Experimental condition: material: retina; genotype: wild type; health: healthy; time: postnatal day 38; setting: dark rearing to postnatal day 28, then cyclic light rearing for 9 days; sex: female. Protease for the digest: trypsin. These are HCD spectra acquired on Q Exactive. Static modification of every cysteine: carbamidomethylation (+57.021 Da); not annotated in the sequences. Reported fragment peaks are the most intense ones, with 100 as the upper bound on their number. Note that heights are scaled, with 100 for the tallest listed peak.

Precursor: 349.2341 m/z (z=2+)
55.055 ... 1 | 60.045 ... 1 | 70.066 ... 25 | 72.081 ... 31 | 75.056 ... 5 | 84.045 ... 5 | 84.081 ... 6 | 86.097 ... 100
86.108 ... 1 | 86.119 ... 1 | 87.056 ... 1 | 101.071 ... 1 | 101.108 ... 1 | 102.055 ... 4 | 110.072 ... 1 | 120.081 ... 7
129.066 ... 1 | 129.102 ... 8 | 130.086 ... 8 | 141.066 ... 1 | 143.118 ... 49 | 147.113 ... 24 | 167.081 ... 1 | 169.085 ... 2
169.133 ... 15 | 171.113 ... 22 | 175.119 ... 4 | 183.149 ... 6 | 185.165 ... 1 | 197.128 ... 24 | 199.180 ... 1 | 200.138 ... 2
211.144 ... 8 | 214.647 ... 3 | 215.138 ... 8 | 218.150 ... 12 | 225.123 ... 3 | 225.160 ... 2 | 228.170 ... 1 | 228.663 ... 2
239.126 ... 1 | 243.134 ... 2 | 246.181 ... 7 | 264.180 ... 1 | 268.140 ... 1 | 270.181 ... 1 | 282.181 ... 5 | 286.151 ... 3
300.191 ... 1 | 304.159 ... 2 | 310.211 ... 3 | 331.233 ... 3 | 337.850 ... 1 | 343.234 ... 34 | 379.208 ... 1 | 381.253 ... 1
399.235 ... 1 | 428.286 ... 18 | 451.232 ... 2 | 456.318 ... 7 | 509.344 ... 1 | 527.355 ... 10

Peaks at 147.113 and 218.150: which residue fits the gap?
The spacing of 71.037 matches alanine (A), whose residue mass is 71.037.

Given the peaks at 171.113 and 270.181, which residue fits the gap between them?
They sit 99.068 apart, and that matches valine (V) (residue mass 99.068).

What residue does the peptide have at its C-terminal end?
K, lysine.

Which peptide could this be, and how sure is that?
GIVPLAK (confidence 0.95)

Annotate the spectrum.
* 70.07 = Imm-P
* 72.08 = Imm-V
* 84.08 = Imm-K-NH3
* 86.10 = Imm-L/I
* 101.11 = Imm-K
* 129.10 = y1-H2O
* 130.09 = y1-NH3
* 143.12 = a2
* 147.11 = y1
* 169.13 = internal-VP-CO
* 171.11 = b2
* 183.15 = internal-PL-CO
* 197.13 = internal-VP
* 200.14 = y2-H2O
* 211.14 = internal-PL
* 214.65 = y4++
* 218.15 = y2
* 264.18 = y5++
* 270.18 = b3
* 282.18 = internal-PLA
* 310.21 = internal-IVP
* 331.23 = y3
* 428.29 = y4
* 527.36 = y5

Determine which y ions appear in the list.
y1, y2, y3, y4 and y5.

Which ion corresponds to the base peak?
The peak at m/z 86.097 is assigned to Imm-L/I, which represents the immonium ion of leucine or isoleucine.

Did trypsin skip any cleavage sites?
Missed sites: 0.

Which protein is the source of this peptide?
Protein disulfide-isomerase A3 (Pdia3, P27773), residues 76 to 82.